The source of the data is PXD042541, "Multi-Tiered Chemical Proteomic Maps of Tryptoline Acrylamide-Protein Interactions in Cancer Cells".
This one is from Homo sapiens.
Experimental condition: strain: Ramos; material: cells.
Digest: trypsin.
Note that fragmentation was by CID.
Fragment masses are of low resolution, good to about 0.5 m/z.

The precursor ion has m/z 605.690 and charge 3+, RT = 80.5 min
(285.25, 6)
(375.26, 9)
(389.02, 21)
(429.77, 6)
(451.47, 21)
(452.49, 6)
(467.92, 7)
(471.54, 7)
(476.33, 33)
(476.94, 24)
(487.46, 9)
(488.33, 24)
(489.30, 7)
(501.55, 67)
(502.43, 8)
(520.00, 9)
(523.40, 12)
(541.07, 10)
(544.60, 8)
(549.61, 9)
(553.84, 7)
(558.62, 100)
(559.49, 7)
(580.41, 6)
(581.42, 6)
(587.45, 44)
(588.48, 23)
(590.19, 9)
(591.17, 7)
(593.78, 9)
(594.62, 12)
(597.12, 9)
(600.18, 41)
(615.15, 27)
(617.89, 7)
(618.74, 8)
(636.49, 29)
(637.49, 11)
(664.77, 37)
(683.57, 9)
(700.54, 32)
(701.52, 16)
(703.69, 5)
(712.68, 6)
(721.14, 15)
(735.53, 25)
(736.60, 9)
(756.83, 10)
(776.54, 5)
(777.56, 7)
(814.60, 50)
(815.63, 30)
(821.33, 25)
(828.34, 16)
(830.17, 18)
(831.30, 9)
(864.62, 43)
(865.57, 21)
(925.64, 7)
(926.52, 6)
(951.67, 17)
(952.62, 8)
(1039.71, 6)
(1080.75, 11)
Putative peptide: [TMTpro]-AFLVEHNLVLAER [0.99]
Modified residues: a TMTpro tag on the N-terminus; Formula: C77[13C]7H136N20[15N]2O22; Calculated monoisotopic mass: 1814.0375 Da; Bond coverage: 11 of 12; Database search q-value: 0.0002; Species: Homo sapiens; Precursor neutral mass: 1814.048 Da; Residues whose order the peaks leave open: A1-F2
Fragment assignments:
(285.25, 6) [unknown]
(375.26, 9) [y3]
(389.02, 21) [unknown]
(429.77, 6) [unknown]
(451.47, 21) [unknown]
(452.49, 6) [unknown]
(467.92, 7) [unknown]
(471.54, 7) [unknown]
(476.33, 33) [y8++]
(476.94, 24) [unknown]
(487.46, 9) [unknown]
(488.33, 24) [y4]
(489.30, 7) [y4 isotope]
(501.55, 67) [b6++]
(502.43, 8) [unknown]
(520.00, 9) [unknown]
(523.40, 12) [b2]
(541.07, 10) [y9++]
(544.60, 8) [unknown]
(549.61, 9) [b7-H2O++]
(553.84, 7) [unknown]
(558.62, 100) [b7++]
(559.49, 7) [unknown]
(580.41, 6) [unknown]
(581.42, 6) [unknown]
(587.45, 44) [y5]
(588.48, 23) [unknown]
(590.19, 9) [unknown]
(591.17, 7) [unknown]
(593.78, 9) [unknown]
(594.62, 12) [unknown]
(597.12, 9) [unknown]
(600.18, 41) [unknown]
(615.15, 27) [b8++]
(617.89, 7) [unknown]
(618.74, 8) [unknown]
(636.49, 29) [b3]
(637.49, 11) [b3 isotope]
(664.77, 37) [b9++]
(683.57, 9) [unknown]
(700.54, 32) [y6]
(701.52, 16) [y6 isotope]
(703.69, 5) [unknown]
(712.68, 6) [unknown]
(721.14, 15) [b10++]
(735.53, 25) [b4]
(736.60, 9) [b4 isotope]
(756.83, 10) [b11++]
(776.54, 5) [unknown]
(777.56, 7) [unknown]
(814.60, 50) [y7]
(815.63, 30) [y7 isotope]
(821.33, 25) [b12++]
(828.34, 16) [unknown]
(830.17, 18) [unknown]
(831.30, 9) [unknown]
(864.62, 43) [b5]
(865.57, 21) [b5 isotope]
(925.64, 7) [unknown]
(926.52, 6) [unknown]
(951.67, 17) [y8]
(952.62, 8) [y8 isotope]
(1039.71, 6) [unknown]
(1080.75, 11) [y9]